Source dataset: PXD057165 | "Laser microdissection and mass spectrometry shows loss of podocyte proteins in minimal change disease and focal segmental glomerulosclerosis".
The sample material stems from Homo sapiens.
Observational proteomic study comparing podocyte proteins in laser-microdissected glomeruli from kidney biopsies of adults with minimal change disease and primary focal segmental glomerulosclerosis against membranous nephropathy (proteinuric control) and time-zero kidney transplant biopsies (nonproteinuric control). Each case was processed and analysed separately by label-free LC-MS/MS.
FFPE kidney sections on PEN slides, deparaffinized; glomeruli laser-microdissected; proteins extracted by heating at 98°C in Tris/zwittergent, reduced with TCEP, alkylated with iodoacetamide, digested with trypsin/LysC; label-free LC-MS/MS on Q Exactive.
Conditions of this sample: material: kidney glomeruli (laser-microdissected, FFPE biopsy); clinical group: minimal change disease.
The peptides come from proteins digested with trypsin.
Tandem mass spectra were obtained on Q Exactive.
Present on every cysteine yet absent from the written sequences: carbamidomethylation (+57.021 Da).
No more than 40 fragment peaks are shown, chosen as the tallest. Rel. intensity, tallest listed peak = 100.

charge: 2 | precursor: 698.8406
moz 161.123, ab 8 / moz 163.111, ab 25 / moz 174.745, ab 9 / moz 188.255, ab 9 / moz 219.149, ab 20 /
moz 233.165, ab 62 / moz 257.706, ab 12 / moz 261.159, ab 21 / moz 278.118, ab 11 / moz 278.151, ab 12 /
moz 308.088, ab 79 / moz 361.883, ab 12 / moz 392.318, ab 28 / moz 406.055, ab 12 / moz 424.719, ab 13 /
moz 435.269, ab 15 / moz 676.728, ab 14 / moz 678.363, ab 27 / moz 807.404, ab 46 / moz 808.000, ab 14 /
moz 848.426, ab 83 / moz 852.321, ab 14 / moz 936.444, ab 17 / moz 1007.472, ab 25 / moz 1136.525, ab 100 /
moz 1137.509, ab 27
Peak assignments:
435.269 → y3 +LFR
678.363 → y5 +QD
807.404 → y6 +E
936.444 → y7 +E
1007.472 → y8 +A
1136.525 → y9 +E
261.159 → b2 +LF
233.165 → a2
Proposed sequence: LFEAEEQDLFR - high
Mods: none
Elemental formula: C63H93N15O21
Monoisotopic mass: 1395.6670 Da
Error: -0.3 ppm
Explained intensity: 44%
Bond coverage: 6 of 10
From protein: EH domain-containing protein 3 (EHD3, Q9NZN3)
Protein positions: 270-280
Order not fixed by the main ion series: L1-F2, Q7-D8, L9-R11